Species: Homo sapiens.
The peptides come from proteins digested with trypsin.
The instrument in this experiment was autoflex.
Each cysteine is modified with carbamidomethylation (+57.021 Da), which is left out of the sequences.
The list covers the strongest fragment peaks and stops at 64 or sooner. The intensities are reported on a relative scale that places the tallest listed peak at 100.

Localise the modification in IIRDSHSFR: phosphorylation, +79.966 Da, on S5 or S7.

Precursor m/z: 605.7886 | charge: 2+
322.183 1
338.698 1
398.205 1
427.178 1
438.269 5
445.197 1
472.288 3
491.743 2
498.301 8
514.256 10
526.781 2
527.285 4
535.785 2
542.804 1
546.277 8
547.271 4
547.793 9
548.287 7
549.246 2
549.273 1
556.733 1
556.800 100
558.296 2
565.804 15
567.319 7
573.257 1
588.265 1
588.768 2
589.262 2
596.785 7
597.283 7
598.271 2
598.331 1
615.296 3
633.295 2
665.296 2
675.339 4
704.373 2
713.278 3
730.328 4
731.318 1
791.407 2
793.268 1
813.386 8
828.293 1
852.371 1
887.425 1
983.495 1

For y4 at 546.277 and b5 at 665.296, S5 gives a match and placement on S7 gives none. The modification is placed on S5, which gives IIRDS(+79.97)HSFR.

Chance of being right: 99%
Peak labels: 322.183 -> y2, 546.277 -> y4, 713.278 -> y5, 828.293 -> y6, 549.246 -> y8 2+, 498.301 -> b4, 665.296 -> b5, 445.197 -> b7 2+, 615.296 -> y5-H3PO4, 730.328 -> y6-H3PO4, 567.319 -> b5-H3PO4, 704.373 -> b6-H3PO4, 791.407 -> b7-H3PO4, 556.800 -> prec-H3PO4 2+, 596.785 -> prec-H2O 2+, 597.283 -> prec-NH3 2+